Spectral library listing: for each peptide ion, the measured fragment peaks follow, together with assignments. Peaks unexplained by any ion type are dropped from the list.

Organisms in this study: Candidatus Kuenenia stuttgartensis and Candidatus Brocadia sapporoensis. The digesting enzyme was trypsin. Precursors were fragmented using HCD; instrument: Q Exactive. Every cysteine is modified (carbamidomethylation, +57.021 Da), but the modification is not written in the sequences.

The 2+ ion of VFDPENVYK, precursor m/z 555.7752
#1 120.081 100 immonium F
#2 129.102 45 y(1)-H2O
#3 130.086 12 y(1)-NH3
#4 136.076 30 immonium Y
#5 147.113 15 y(1)
#6 219.149 49 a(2)
#7 247.143 10 b(2)
#8 310.175 14 y(2)
#9 325.150 8 int. ENV-H2O
#10 341.145 27 int. PEN
#11 342.129 9 int. DPE
#12 343.160 7 int. ENV
#13 375.194 5 y(6)++
#14 409.244 6 y(3)
#15 440.213 15 int. PENV
#16 456.171 12 int. DPEN
#17 523.287 10 y(4)
#18 749.381 38 y(6)
#19 864.407 8 y(7)
P(correct): 99%

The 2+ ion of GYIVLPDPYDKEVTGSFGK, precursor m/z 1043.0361
#1 147.113 11 y(1)
#2 185.093 5 int. PD-CO
#3 185.165 9 int. IV-CO
#4 193.098 10 a(2)
#5 201.124 4 int. VT
#6 204.135 7 y(2)
#7 213.088 10 int. PD
#8 213.160 5 int. IV
#9 221.093 29 b(2)
#10 306.183 4 a(3)
#11 334.177 100 b(3)
#12 351.204 6 y(3)
#13 376.154 4 int. DPY
#14 405.252 16 a(4)
#15 433.247 30 b(4)
#16 596.311 9 y(6)
#17 633.292 3 int. PYDKE
#18 664.333 18 y(12)++
#19 695.376 6 y(7)
#20 732.357 3 int. PYDKEV
#21 770.372 13 y(14)++
#22 824.421 8 y(8)
#23 826.922 4 y(15)++
#24 952.514 11 y(9)
#25 1067.550 5 y(10)
#26 1309.653 6 y(12)-H2O
#27 1327.658 33 y(12)
#28 1539.740 28 y(14)
#29 1652.832 5 y(15)
P(correct): 99%

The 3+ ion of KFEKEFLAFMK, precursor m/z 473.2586
#1 101.108 4 a(1)
#2 102.056 10 immonium E
#3 104.054 19 immonium M
#4 120.082 90 immonium F
#5 129.103 100 y(1)-H2O
#6 130.087 29 y(1)-NH3
#7 147.113 37 y(1)
#8 258.161 4 b(2)-H2O
#9 259.146 4 b(2)-NH3
#10 278.154 25 y(2)
#11 332.199 10 int. FLA
#12 387.204 7 b(3)-H2O
#13 405.214 8 b(3)
#14 425.222 13 y(3)
#15 496.261 18 y(4)
#16 609.348 8 y(5)
#17 756.414 7 y(6)
#18 885.456 4 y(7)
P(correct): 99%